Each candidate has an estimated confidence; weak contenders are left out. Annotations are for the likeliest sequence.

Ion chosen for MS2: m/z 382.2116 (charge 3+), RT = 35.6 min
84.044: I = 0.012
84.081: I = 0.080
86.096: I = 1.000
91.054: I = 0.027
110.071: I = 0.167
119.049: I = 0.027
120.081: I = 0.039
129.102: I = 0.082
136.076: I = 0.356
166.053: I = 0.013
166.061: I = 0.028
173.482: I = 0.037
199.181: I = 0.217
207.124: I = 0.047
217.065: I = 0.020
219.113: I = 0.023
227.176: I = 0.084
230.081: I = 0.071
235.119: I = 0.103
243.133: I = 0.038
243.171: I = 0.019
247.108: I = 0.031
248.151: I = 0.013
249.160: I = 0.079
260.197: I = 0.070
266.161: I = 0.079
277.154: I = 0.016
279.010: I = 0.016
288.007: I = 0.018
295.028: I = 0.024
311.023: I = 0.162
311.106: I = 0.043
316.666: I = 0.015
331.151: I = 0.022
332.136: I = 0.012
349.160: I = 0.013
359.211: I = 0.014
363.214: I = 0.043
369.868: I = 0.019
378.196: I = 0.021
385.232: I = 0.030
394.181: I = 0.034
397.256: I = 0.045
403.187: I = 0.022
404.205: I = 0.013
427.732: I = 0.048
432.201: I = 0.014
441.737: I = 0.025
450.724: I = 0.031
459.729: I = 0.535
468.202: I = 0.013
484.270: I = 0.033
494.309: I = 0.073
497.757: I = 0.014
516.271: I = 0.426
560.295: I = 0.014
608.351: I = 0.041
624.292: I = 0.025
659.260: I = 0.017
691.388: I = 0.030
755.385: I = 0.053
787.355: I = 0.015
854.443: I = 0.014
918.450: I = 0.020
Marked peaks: y2 260.197, y3 397.256, y4 494.309, y5 608.351, y6 755.385, y6(2+) 378.196, y7 918.450, y7(2+) 459.729, y8(2+) 516.271, b2 227.176, y2-17 243.171, y6-64 691.388, y7-64(2+) 427.732, y8-64(2+) 484.270, a2 199.181, internal PH-28 207.124, internal PH 235.119, internal LY-28 249.160, internal HK 266.161, internal LY 277.154, internal YM[Oxidation] 311.106, internal NPH 349.160, internal PHK 363.214, imm. K-17 84.081, imm. L/I 86.096, imm. H 110.071, imm. Y 136.076
Interpretation: ILYM[Oxidation]NPHKI, very high
Formula: C53H85N13O13S
Theoretical neutral mass: 1143.6111 Da
Backbone bonds with an ion: 7 of 8
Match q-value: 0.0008
Taxon: Homo sapiens
Neutral mass: 1143.613 Da
Residues the ladder does not order: K8-I9

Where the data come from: The sample analysed here came from Homo sapiens. The sample: run type: fraction series; strain: SK-N-MC expressing HLA-A*02:01; material: cells; health: Ewing sarcoma; treatment: interferon gamma; dose: 100 IU/mL; time: 24 h; extract: HLA class I peptides (bb7.2 immunoprecipitation); fraction: 10. Prep note: protease digestion skipped. Instrument: Orbitrap Fusion; fragmentation: HCD.